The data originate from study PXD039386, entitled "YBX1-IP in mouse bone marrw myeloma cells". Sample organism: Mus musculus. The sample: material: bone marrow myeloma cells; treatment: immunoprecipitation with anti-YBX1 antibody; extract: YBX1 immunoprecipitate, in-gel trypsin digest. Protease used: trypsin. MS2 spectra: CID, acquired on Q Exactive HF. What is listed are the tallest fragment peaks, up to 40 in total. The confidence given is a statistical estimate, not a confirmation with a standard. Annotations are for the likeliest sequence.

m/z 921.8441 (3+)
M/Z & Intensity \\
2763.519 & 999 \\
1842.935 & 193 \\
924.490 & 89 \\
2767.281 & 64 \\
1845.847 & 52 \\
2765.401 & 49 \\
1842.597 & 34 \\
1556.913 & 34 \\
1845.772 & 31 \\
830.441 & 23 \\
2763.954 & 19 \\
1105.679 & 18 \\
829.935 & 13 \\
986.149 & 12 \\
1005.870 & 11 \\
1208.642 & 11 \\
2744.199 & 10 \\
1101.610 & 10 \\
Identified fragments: b14++ 829.935, b14++ iso1 830.441, y10 1105.679, y14 1556.913, b16 1842.935, p 2763.519
Peptide call: KLSYAEVC(cam)QKPPKEPSPVLVQPLR, 0.60